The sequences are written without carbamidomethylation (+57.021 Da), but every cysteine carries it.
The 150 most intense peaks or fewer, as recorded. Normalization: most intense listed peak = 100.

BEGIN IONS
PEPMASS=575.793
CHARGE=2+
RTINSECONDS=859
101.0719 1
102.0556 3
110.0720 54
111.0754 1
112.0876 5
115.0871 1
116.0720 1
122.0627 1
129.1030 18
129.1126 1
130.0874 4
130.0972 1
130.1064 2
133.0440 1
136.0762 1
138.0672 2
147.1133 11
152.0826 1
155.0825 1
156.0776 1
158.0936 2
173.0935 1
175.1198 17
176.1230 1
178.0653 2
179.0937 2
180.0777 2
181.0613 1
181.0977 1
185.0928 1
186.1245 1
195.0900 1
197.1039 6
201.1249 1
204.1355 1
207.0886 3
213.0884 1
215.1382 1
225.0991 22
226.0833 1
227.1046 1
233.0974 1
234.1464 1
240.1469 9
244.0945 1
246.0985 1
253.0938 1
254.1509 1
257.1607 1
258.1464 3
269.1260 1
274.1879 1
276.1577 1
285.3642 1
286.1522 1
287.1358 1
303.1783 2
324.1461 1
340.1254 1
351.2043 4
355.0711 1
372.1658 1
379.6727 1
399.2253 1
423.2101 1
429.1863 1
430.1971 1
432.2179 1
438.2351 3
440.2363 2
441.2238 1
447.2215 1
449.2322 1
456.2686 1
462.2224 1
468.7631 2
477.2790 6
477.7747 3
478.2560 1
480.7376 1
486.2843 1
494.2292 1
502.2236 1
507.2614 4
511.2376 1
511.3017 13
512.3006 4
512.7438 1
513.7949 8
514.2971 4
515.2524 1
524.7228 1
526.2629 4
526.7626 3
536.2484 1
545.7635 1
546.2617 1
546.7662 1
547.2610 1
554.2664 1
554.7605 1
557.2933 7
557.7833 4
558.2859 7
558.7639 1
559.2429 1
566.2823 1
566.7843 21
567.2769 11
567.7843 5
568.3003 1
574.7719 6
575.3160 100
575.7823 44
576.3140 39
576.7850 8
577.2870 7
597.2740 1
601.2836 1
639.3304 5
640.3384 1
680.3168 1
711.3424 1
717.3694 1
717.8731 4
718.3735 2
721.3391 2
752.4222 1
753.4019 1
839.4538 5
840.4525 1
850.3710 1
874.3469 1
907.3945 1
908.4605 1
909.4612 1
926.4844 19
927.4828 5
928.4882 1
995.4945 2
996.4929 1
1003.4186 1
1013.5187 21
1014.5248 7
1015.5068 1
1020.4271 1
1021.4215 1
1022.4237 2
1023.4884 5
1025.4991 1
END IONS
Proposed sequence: HSSSLAQHQR
Reliability: 99%
Competing matches: -
Modifications: none | Monoisotopic mass: 1149.5639 Da | Cleavages seen: 9 of 9 | Protein match: Zinc finger protein 8 (ZNF8, P17098) | Protein positions: 408-417 | Neutral mass: 1149.571 Da | Residues the ladder does not order: none
Peak annotations: 101.0719 [immonium Q]; 110.0720 [immonium H]; 111.0754 [immonium H iso1]; 112.0876 [immonium R-NH3]; 129.1126 [immonium R]; 158.0936 [y1-NH3]; 175.1198 [y1]; 176.1230 [y1 iso1]; 197.1039 [a2]; 201.1249 [internal-SL]; 207.0886 [b2-H2O]; 225.0991 [b2]; 286.1522 [y2-NH3]; 303.1783 [y2]; 423.2101 [y3-NH3]; 440.2363 [y3]; 507.2614 [y9^2+]; 566.7843 [parent-H2O^2+]; 567.2769 [parent-NH3^2+]; 568.3003 [y4]; 639.3304 [y5]; 640.3384 [y5 iso1]; 711.3424 [b7]; 752.4222 [y6]; 839.4538 [y7]; 840.4525 [y7 iso1]; 908.4605 [y8-H2O]; 909.4612 [y8-NH3]; 926.4844 [y8]; 927.4828 [y8 iso1]; 928.4882 [y8 iso2]; 995.4945 [y9-H2O]; 996.4929 [y9-H2O iso1]; 1013.5187 [y9]; 1014.5248 [y9 iso1]

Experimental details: Species: Homo sapiens. Experimental condition: material: cell line; strain: A2780. The enzyme used for digestion was trypsin. These are HCD spectra.